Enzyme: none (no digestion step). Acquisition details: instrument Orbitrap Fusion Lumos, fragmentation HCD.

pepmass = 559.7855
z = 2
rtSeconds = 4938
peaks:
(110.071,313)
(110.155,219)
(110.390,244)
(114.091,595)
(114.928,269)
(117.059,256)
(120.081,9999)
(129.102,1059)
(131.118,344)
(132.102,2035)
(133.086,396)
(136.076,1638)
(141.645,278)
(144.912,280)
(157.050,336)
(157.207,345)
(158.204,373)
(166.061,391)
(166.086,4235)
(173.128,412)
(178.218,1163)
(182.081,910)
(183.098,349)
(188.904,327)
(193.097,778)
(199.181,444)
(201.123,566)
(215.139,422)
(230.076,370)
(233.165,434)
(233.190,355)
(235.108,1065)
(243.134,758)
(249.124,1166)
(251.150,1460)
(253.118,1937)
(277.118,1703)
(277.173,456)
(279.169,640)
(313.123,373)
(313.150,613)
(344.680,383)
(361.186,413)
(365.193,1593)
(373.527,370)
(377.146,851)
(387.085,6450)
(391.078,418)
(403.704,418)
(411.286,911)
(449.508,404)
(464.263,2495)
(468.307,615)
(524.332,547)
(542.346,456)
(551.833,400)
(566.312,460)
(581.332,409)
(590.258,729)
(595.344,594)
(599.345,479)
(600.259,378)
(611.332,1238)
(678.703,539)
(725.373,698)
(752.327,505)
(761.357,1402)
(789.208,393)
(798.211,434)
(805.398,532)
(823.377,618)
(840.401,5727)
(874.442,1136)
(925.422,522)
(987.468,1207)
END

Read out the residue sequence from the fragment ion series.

From precursor m/z 559.7855 and charge 2+, the neutral mass comes to 1117.556 Da.

The b ladder begins at 1.007 (a proton) and is read from the N-terminus:
b2 251.150: +250.143 = perhaps H + L/I (order unknown)
b3 365.193: +114.043 = N
b4 464.263: +99.070 = V
b5 611.332: +147.069 = F
b6 725.373: +114.041 = N
b7 840.401: +115.028 = D
b8 987.468: +147.067 = F
The last b ion falls 113.09 short of MH+ minus water, which corresponds to L/I

Partial sequence: <250.143>NVFNDFL. Mass does not tell L from I, so L stands for either.

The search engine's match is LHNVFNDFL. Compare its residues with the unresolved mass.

250.143 = LH (calculated 250.143)
The peptide's calculated mass is 1117.556 Da.

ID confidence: 99%
Peak annotations:
- imm H, 110.071
- y1-18, 114.091
- imm F, 120.081
- y1, 132.102
- b2, 251.150
- y2, 279.169
- internal NVF, 361.186
- b3, 365.193
- internal FND, 377.146
- b4, 464.263
- b5, 611.332
- b6, 725.373
- b7-17, 823.377
- b7, 840.401
- b8, 987.468